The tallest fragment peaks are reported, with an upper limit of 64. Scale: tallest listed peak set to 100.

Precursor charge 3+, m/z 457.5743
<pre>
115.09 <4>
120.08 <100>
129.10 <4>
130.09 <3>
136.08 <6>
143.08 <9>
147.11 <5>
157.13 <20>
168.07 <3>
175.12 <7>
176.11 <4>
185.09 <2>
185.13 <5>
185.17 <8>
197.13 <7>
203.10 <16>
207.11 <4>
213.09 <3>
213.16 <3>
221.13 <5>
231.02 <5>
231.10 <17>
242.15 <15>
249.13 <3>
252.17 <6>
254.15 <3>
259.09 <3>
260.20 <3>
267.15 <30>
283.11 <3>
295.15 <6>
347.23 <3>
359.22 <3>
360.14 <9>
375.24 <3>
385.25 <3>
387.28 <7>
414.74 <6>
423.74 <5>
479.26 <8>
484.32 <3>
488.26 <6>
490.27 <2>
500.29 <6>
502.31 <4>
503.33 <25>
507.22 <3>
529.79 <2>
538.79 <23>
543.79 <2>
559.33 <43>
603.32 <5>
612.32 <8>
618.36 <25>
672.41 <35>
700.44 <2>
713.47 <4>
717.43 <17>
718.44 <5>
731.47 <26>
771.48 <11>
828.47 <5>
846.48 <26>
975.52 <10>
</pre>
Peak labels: 260.20 -> y2 | 503.33 -> y4 | 252.17 -> y4++ | 618.36 -> y5 | 717.43 -> y6 | 359.22 -> y6++ | 846.48 -> y7 | 423.74 -> y7++ | 975.52 -> y8 | 488.26 -> y8++ | 538.79 -> y9++ | 612.32 -> y10++ | 295.15 -> b2 | 828.47 -> y7-H2O | 414.74 -> y7-H2O++ | 479.26 -> y8-H2O++ | 529.79 -> y9-H2O++ | 603.32 -> y10-H2O++ | 267.15 -> a2 | 203.10 -> internal-TE-CO | 213.09 -> internal-TE-H2O | 221.13 -> internal-FT-CO | 231.10 -> internal-TE | 249.13 -> internal-FT | 360.14 -> internal-TEE | 120.08 -> imm(F)
Best candidate: FFTEEVDSRKI
Match probability: 0.99
Modified residues: none
Elemental formula: C62H95N15O20
Protein match: Complex I assembly factor ACAD9, mitochondrial (ACAD9, Q9H845)
Protein positions: 77-87
Organism: Homo sapiens
Precursor neutral mass: 1369.701 Da
Order not shown by the fragments: S8-R9, K10-I11

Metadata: The sample analysed here came from Homo sapiens. Precursors were fragmented using HCD.